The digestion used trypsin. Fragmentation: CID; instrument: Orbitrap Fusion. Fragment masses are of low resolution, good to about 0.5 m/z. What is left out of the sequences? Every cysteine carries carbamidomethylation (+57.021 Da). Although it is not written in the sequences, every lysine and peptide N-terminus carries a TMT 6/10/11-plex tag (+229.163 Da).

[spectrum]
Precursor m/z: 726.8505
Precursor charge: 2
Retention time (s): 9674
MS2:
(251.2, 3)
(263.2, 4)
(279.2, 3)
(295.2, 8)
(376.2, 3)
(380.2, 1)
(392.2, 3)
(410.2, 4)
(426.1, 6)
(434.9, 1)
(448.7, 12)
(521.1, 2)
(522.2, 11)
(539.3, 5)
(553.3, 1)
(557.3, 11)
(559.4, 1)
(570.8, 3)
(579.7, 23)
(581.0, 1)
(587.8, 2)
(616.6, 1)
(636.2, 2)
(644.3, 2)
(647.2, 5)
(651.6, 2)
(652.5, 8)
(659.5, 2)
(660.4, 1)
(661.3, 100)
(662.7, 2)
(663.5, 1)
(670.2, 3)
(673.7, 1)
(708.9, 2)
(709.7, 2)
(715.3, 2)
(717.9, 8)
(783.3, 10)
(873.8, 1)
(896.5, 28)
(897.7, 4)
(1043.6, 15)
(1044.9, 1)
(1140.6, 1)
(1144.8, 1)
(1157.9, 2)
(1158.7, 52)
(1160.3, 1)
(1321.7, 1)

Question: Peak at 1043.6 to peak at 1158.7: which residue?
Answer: The distance between the peaks is 115.1, which fits the residue mass of aspartate (D), 115.0.

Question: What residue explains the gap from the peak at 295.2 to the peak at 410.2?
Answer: It works out to 115.0, which fits aspartate (D) (residue mass 115.0).

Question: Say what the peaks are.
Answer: 1158.7 b7, 896.5 b5, 1043.6 b6, 557.3 y4, 783.3 b4, 717.9 prec-H2O++, 295.2 y2, 539.3 y4-H2O, 410.2 y3, 897.7 b5 isotope, 670.2 y5, 392.2 y3-H2O, 553.3 b2

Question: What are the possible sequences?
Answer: YCTEIFDYL (99%)

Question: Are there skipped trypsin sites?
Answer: No site was missed.